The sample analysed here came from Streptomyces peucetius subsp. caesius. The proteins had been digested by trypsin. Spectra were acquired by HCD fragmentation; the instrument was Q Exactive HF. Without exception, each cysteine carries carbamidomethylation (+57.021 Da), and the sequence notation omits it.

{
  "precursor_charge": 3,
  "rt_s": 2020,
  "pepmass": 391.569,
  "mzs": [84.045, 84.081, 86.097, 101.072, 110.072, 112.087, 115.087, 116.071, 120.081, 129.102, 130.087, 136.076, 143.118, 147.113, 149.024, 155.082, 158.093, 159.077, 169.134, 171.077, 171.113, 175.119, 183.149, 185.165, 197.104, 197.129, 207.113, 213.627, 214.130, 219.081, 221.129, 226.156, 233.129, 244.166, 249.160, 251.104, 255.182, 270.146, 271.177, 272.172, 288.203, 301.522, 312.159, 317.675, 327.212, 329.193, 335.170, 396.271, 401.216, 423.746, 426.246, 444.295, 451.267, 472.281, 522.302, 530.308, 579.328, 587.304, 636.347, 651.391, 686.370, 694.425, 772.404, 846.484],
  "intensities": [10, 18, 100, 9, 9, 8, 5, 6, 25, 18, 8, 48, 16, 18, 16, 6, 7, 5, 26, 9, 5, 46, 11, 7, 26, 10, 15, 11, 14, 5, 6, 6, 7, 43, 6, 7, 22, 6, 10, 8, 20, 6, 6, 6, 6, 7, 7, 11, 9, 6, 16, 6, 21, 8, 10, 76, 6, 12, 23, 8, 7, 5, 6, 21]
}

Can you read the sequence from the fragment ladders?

The precursor sits at m/z 391.569 with charge 3+, so the neutral mass is 1171.685 Da.

From the C-terminus, the y series, with water plus one proton (19.018) as its origin:
y1 175.119: +156.101 = R
y2 288.203: +113.084 = L/I
y3 451.267: +163.064 = Y
y4 522.302: +71.035 = A
y5 579.328: +57.026 = G
y6 636.347: +57.019 = G
y8 846.484: +210.137 = possibly L/I + P (order not shown)
MH+ exceeds the last y ion by 326.21, corresponding to residues left unassigned

The b series goes from the N-terminus, and its starting value is a proton (1.007):
b2 171.113: +170.106 = possibly A + V, or G + L/I (order not shown)
b3 327.212: +156.099 = R
b 651.391: +324.179 = residues left unassigned

These singly charged ions give only part of the sequence: <170.106>R<210.137>GGAYLR. Leu and Ile weigh the same, so both are written L.

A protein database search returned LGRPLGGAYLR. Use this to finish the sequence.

The gap of 170.106 is LG, calculated 170.106.
The gap of 210.137 is PL, calculated 210.137.
The whole peptide comes to 1171.683 Da, against 1171.685 measured.

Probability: 99%
What each peak is:
ion	m/z
y1	175.119
y2	288.203
y3	451.267
y4	522.302
y5	579.328
y6	636.347
y8	846.484
y8++	423.746
y10++	530.308
b2	171.113
b3	327.212
b7	651.391
y1-NH3	158.093
y2-NH3	271.177
a2	143.118
int(GR)	214.130
Imm-L/I	86.097
Imm-R-NH3	112.087
Imm-Y	136.076